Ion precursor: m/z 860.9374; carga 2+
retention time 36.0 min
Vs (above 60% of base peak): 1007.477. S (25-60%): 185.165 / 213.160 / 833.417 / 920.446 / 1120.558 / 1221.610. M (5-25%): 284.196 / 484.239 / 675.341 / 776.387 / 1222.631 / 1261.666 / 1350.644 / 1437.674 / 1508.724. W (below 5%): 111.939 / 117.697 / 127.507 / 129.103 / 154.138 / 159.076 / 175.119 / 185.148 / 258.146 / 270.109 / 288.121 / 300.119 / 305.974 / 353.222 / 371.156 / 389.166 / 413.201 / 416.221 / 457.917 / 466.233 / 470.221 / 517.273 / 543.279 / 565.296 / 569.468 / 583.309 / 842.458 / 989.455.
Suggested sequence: IVASETISSGTGTTGPSR, probability 99%
Error: -2.1 ppm | Explained intensity: 83% | Bond coverage: 13 of 17 | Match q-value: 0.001 | Source protein: 2-hydroxyisocaproyl-CoA dehydratase activator (hadI, Q5U925) | Protein positions: 24-41 | Residues the ladder does not order: I1-V2, G12-T13, G15-S17
Peak annotations: [(175.119, "y1+"), (416.221, "y4+"), (517.273, "y5+"), (675.341, "y7+"), (776.387, "y8+"), (833.417, "y9+"), (920.446, "y10+"), (1007.477, "y11+"), (1120.558, "y12+"), (1221.610, "y13+"), (1350.644, "y14+"), (1437.674, "y15+"), (1508.724, "y16+"), (213.160, "b2+"), (284.196, "b3+"), (989.455, "y11-H2O+"), (353.222, "b4-H2O+"), (583.309, "b6-H2O+"), (185.165, "a2+"), (159.076, "internal AS"), (258.146, "internal VAS"), (270.109, "internal ASE-H2O"), (288.121, "internal ASE"), (389.166, "internal ASET")]

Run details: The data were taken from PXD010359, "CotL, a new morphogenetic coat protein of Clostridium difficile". The sample material stems from Clostridioides difficile 630. Experimental condition: strain: 630; material: spores; extract: total spore proteins, urea 8 M. The protease used was trypsin. The peptide ions were fragmented by HCD; the mass spectrometer was Q Exactive HF.